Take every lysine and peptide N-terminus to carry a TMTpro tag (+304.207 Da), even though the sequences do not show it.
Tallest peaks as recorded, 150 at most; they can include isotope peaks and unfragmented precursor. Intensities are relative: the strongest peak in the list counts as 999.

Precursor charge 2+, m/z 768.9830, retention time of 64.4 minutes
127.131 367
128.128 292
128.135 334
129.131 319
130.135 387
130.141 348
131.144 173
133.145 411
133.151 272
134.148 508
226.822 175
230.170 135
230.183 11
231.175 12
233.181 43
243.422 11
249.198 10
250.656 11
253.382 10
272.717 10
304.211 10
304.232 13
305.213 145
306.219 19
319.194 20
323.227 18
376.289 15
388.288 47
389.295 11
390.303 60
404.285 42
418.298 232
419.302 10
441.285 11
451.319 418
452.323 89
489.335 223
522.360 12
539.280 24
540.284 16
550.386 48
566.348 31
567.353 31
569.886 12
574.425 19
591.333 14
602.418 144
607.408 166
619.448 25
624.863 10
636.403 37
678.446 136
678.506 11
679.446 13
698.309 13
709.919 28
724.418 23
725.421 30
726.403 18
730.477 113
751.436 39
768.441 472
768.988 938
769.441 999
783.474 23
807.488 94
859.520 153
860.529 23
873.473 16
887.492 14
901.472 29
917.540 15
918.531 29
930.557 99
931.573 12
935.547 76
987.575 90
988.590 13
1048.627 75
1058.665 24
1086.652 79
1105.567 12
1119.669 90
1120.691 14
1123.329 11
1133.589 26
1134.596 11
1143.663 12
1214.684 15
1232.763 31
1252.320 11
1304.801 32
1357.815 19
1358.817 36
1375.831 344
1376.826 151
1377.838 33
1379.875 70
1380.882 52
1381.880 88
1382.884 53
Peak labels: 451.319 = y1 +K; 550.386 = y2 +V; 607.408 = y3 +G; 678.446 = y4 +A; 807.488 = y5 +E; 935.547 = y6 +Q; 1048.627 = y7 +L; 1119.669 = y8 +A; 418.298 = b1 +L; 489.335 = b2 +A; 602.418 = b3 +L; 730.477 = b4 +Q; 859.520 = b5 +E; 930.557 = b6 +A; 987.575 = b7 +G; 1086.652 = b8 +V; 917.540 = y6-H2O; 390.303 = a1; 574.425 = a3; 768.988 = parent²⁺; 305.213 = whole tag; 127.131 = reporter ion; 128.128 = reporter ion; 128.135 = reporter ion; 129.131 = reporter ion; 130.135 = reporter ion; 130.141 = reporter ion; 131.144 = reporter ion; 133.145 = reporter ion; 133.151 = reporter ion; 134.148 = reporter ion; 306.219 = whole tag M+1; 419.302 = b1 M+1; 452.323 = y1 M+1; 679.446 = y4 M+1; 860.529 = b5 M+1
Matches:
1) LALQEAGVK | 99%
Modified residues: only the fixed ones
Error: -1.2 ppm
Share of listed intensity explained: 66%
Cleavages seen: 8 of 8
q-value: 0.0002

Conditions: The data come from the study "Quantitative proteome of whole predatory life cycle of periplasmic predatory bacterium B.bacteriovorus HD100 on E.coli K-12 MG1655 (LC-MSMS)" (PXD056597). The sample analysed here came from Bdellovibrio bacteriovorus HD100. Conditions of this sample: strain: HD100 and K-12 MG1655; material: cell pellet; genotype: wild type; medium: Ca/HEPES buffer. The peptides result from digestion with trypsin. Spectra were acquired on Orbitrap Fusion Lumos.